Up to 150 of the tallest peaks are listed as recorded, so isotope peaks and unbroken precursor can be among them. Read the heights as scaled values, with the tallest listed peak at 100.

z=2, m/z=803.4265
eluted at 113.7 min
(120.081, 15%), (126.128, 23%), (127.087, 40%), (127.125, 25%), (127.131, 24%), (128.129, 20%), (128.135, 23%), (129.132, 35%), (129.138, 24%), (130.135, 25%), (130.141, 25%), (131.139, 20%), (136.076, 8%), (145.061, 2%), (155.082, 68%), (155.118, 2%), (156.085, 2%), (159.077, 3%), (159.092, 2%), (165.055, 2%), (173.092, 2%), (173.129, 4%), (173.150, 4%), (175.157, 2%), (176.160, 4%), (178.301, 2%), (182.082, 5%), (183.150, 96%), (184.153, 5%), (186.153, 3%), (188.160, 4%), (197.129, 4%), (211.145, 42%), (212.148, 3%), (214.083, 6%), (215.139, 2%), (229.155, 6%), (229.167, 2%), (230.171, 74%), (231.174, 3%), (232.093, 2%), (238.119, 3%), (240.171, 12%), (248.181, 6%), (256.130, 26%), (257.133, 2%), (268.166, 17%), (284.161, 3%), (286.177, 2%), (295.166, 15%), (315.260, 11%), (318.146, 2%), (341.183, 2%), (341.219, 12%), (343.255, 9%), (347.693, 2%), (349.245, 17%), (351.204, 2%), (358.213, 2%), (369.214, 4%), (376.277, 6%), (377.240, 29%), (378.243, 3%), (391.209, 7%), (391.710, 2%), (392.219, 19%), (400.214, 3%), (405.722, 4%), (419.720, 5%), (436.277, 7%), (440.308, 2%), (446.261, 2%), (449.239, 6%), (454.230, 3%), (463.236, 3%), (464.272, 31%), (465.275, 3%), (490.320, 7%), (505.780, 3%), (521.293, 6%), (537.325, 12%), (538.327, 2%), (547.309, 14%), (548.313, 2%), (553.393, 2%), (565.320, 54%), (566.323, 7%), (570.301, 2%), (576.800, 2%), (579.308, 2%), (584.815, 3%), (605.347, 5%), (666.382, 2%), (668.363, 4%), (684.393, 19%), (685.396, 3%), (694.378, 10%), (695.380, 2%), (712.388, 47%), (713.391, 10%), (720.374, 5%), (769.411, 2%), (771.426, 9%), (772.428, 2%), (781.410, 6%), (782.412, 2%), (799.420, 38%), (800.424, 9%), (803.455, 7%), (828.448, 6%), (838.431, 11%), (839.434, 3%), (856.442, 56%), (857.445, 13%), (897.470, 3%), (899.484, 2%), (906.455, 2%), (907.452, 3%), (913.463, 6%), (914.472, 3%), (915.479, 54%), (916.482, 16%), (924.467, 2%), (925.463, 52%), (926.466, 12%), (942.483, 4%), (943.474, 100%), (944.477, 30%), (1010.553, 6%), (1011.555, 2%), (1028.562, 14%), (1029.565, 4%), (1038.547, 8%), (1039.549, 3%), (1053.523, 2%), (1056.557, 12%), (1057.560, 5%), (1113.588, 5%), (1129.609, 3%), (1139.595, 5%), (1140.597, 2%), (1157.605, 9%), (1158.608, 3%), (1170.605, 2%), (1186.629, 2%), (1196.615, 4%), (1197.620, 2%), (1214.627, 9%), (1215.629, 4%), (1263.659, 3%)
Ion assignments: 120.08: imm. F, 126.13: tag reporter, 127.09: GP-CO internal, 127.13: tag reporter, 127.13: tag reporter, 128.13: tag reporter, 128.14: tag reporter, 129.13: tag reporter, 129.14: tag reporter, 130.14: tag reporter, 130.14: tag reporter, 131.14: tag reporter, 136.08: imm. Y, 145.06: SG internal, 155.08: GP internal, 156.09: GP internal+i, 159.08: TG internal, 182.08: y1, 183.15: PL-CO internal, 184.15: PL-CO internal+i, 197.13: IT-H2O internal, 211.15: PL internal, 212.15: PL internal+i, 214.08: SGS-H2O internal, 215.14: IT internal, 230.17: tag ion, 231.17: tag ion+i, 232.09: SGS internal, 238.12: TGP-H2O internal, 256.13: TGP internal, 257.13: TGP internal+i, 268.17: GPL internal, 295.17: y2, 349.25: a1, 369.21: ITGP internal, 377.24: b1, 378.24: b1+i, 392.22: y3, 436.28: a2, 446.26: b2-H2O, 449.24: y4, 464.27: b2, 465.28: b2+i, 537.33: a3, 538.33: a3+i, 547.31: b3-H2O, 548.31: b3-H2O+i, 565.32: b3, 566.32: b3+i, 684.39: a4, 685.40: a4+i, 694.38: b4-H2O, 695.38: b4-H2O+i, 712.39: b4, 713.39: b4+i, 771.43: a5, 772.43: a5+i, 781.41: b5-H2O, 782.41: b5-H2O+i, 799.42: b5, 800.42: b5+i, 828.45: a6, 838.43: b6-H2O, 839.43: b6-H2O+i, 856.44: b6, 857.45: b6+i, 915.48: a7, 916.48: a7+i, 925.46: b7-H2O, 926.47: b7-H2O+i, 943.47: b7, 944.48: b7+i, 1028.56: a8, 1029.57: a8+i, 1038.55: b8-H2O, 1039.55: b8-H2O+i, 1056.56: b8, 1057.56: b8+i, 1129.61: a9, 1139.60: b9-H2O, 1140.60: b9-H2O+i, 1157.61: b9, 1158.61: b9+i, 1186.63: a10, 1196.62: b10-H2O, 1197.62: b10-H2O+i, 1214.63: b10, 1215.63: b10+i
Best hit: [+229.1629]-FSTFSGSITGPLY [0.99]
Modified residues: a TMT 6/10/11-plex tag on the N-terminus | Intensity explained: 87% | Bonds covered: 12 of 12 | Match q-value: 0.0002 | Protein match: Neurofilament medium polypeptide (Nefm, P08553) | Organism: Mus musculus | Neutral mass: 1604.838 Da | Termini: one end was not made by the enzyme

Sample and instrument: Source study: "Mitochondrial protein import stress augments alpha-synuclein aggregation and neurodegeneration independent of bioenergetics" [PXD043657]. The sample derives from Mus musculus. Experimental condition: material: spinal cord, Triton X-100 insoluble fraction; extract: 0.5% Triton X-100 insoluble fraction. Protein cleavage by trypsin. The instrument was Orbitrap Fusion Lumos.